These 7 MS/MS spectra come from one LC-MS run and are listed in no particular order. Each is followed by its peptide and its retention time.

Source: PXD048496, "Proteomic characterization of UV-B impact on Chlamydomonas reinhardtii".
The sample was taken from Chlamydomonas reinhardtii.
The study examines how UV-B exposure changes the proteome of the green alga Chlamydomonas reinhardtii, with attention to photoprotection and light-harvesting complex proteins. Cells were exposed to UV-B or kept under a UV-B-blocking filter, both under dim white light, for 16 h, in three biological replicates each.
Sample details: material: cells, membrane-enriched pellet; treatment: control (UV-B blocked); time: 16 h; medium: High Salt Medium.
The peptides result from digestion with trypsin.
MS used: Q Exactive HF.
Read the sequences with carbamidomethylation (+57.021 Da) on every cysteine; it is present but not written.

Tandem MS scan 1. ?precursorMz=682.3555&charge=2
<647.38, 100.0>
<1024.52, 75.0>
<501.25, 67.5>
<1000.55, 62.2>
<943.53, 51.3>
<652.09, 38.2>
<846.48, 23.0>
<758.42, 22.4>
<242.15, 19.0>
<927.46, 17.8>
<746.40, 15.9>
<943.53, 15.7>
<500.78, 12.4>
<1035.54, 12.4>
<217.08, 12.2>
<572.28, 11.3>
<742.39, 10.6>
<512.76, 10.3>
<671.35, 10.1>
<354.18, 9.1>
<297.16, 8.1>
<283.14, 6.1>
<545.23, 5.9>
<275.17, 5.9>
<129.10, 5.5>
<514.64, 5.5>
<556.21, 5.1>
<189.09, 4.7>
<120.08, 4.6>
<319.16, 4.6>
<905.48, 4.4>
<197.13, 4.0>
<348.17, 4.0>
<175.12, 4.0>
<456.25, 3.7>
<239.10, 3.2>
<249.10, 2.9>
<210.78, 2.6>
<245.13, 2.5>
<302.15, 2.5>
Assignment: SEFGPAQPFKGAK
Estimated probability: 0.99
Interpreted peaks: {"imm. F": 120.08, "y1-H2O": 129.10, "a2": 189.09, "b2": 217.08, "internal PF": 245.13, "y3": 275.17, "internal PAQ": 297.16, "internal FGP": 302.15, "internal GPAQ": 354.18, "y10^2": 500.78, "y6": 647.38, "y7-NH3": 758.42, "y8": 846.48, "y9": 943.53, "y10": 1000.55}
Recorded at 15.9 min

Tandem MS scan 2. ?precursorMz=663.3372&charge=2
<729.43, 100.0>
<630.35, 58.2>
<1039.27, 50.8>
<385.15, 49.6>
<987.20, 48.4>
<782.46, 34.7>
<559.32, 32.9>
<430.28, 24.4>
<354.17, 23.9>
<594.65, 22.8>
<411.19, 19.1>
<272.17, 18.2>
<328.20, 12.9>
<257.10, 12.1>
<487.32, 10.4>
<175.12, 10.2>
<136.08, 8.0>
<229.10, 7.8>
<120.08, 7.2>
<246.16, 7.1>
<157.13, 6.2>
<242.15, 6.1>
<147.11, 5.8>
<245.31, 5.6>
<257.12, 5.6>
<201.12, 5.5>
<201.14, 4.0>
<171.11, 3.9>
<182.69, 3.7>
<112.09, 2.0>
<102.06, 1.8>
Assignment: [-17.0265]-QELGGEVAEALAR
Estimated probability: 0.99
Interpreted peaks: {"imm. E": 102.06, "imm. R-NH3": 112.09, "internal LG": 171.11, "y1": 175.12, "y2": 246.16, "b3": 354.17, "b4": 411.19, "y4": 430.28, "y5": 559.32, "y6": 630.35, "y7": 729.43}
Recorded at 65.8 min

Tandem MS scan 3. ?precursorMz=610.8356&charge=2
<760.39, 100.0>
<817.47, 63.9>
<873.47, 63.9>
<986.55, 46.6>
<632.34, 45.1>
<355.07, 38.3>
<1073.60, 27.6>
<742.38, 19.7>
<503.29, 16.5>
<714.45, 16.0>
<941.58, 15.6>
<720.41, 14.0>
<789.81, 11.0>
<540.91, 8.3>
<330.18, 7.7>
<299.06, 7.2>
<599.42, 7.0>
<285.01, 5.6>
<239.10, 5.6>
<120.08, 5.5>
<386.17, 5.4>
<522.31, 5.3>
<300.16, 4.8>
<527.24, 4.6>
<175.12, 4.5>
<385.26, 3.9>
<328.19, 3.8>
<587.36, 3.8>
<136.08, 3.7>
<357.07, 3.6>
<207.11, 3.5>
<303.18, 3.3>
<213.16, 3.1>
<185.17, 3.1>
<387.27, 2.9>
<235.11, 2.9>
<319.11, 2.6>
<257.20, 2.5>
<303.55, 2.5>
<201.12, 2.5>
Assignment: FSLLQESLQR
Estimated probability: 0.99
Interpreted peaks: {"imm. F": 120.08, "y1": 175.12, "internal SL": 201.12, "a2": 207.11, "b2": 235.11, "y2": 303.18, "b3-H2O": 330.18, "y4": 503.29, "y5": 632.34, "y6": 760.39, "y7": 873.47, "y9": 1073.60}
Recorded at 48.3 min

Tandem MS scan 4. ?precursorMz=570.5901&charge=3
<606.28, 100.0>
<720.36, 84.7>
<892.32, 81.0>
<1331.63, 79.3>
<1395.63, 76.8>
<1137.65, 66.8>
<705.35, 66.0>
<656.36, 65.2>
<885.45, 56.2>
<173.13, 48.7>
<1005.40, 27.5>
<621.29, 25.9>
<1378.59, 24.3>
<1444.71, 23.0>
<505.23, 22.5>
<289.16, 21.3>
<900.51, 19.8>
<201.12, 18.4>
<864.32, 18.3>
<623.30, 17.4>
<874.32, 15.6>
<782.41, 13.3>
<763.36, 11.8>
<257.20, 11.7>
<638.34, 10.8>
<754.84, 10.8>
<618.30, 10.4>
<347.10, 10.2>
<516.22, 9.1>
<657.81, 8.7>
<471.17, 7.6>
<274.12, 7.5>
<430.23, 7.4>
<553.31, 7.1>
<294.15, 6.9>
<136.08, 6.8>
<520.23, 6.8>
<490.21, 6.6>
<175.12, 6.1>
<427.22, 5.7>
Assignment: YGSAHTDCIVTTDGGR
Estimated probability: 0.99
Interpreted peaks: {"imm. Y": 136.08, "y1": 175.12, "y3": 289.16, "y5": 505.23, "b5": 516.22, "y6": 606.28, "y7": 705.35, "b8-H2O": 874.32, "b8": 892.32, "b9": 1005.40, "y12": 1331.63}
Recorded at 12.6 min

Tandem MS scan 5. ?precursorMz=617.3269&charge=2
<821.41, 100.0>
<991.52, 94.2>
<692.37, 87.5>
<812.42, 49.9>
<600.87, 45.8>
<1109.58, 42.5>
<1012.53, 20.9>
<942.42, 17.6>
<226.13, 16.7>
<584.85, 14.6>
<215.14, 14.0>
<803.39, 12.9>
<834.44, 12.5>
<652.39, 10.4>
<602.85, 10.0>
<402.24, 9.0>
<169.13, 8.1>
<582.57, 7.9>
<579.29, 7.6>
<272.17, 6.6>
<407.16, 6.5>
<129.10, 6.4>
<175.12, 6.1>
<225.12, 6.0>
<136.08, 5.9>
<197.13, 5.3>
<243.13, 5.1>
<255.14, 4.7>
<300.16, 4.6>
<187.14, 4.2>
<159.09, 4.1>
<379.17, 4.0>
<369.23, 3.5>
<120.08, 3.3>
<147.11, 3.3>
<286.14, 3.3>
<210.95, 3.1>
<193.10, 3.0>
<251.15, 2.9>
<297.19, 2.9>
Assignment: ELGLEGSYIPR
Estimated probability: 0.99
Interpreted peaks: {"imm. Y": 136.08, "y1": 175.12, "a2": 215.14, "b2-H2O": 225.12, "b2": 243.13, "y2-NH3": 255.14, "y2": 272.17, "b3": 300.16, "y6": 692.37, "y7-H2O": 803.39, "y7": 821.41, "y9": 991.52}
Recorded at 40.8 min

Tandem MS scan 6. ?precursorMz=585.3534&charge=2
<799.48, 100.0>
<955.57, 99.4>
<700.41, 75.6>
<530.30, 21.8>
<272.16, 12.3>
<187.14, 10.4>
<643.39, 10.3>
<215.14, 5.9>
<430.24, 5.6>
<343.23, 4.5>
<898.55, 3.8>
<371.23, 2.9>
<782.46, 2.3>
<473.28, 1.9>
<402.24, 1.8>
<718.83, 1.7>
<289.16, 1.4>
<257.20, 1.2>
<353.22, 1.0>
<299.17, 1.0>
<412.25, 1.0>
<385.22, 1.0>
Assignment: TLGVVGLGAIGGR
Estimated probability: 0.99
Interpreted peaks: {"a2": 187.14, "b2": 215.14, "b3": 272.16, "y3": 289.16, "internal GLGA": 299.17, "a4": 343.23, "b4-H2O": 353.22, "b4": 371.23, "y4-NH3": 385.22, "y4": 402.24, "y5": 473.28, "y6": 530.30, "y7": 643.39, "y8": 700.41, "y9": 799.48, "y10": 898.55, "y11": 955.57}
Recorded at 49.0 min

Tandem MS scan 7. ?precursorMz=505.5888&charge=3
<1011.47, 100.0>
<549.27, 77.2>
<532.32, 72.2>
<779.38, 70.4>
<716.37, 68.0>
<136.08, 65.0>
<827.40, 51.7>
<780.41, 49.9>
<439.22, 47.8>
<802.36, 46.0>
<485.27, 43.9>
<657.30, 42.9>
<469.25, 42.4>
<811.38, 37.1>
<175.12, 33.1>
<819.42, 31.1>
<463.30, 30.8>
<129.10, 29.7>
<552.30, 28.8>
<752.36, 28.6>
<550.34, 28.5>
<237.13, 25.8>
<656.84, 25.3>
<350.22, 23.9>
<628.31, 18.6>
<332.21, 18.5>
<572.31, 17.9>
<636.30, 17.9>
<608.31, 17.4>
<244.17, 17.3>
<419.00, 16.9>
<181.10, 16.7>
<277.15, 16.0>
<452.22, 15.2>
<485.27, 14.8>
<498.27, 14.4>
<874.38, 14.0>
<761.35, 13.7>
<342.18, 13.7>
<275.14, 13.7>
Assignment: HVLISVDDSPASM[+15.9949]K
Estimated probability: 0.99
Interpreted peaks: {"y1-H2O": 129.10, "b2": 237.13, "y5^2": 275.14, "b3-H2O": 332.21, "b3": 350.22, "y4": 452.22, "b4": 463.30, "y5-CH4SO": 485.27, "b5-H2O": 532.32, "y5": 549.27, "y6-CH4SO": 572.31, "y6": 636.30, "y8-CH4SO": 802.36}
Recorded at 16.2 min